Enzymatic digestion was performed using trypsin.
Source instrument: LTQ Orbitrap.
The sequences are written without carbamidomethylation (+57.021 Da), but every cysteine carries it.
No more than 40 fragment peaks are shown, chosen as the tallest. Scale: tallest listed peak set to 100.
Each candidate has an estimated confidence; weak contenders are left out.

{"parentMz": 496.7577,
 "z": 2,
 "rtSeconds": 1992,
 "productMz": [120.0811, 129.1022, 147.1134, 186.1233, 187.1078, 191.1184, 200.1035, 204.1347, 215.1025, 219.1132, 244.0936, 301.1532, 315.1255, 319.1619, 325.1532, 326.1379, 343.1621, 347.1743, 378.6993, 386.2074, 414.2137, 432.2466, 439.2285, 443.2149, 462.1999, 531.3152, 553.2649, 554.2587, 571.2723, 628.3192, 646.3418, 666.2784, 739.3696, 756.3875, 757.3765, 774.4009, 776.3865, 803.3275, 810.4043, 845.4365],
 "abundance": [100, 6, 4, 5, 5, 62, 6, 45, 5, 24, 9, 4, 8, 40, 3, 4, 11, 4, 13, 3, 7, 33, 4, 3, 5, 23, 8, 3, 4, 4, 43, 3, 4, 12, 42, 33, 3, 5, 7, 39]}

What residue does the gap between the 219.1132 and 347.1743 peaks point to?
The two peaks differ by 128.0611; this matches glutamine (Q), residue mass 128.0586.

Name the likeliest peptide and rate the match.
* FAQDVIDGK	0.99

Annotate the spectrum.
120.0811	imm(F)
191.1184	a2
204.1347	y2
646.3418	y6
757.3765	y7-NH3
319.1619	y3
845.4365	y8
432.2466	y4
774.4009	y7
219.1132	b2
531.3152	y5
378.6993	y7-H2O++
756.3875	y7-H2O
343.1621	internal QDV
244.0936	internal QD
414.2137	y8-H2O++
200.1035	internal AQ
129.1022	y1-H2O
186.1233	y2-H2O
187.1078	y2-NH3
462.1999	b4
215.1025	internal DV
301.1532	y3-H2O
147.1134	y1
347.1743	b3
443.2149	internal DVID

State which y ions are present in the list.
y1, y2, y3, y4, y5, y6, y7 and y8.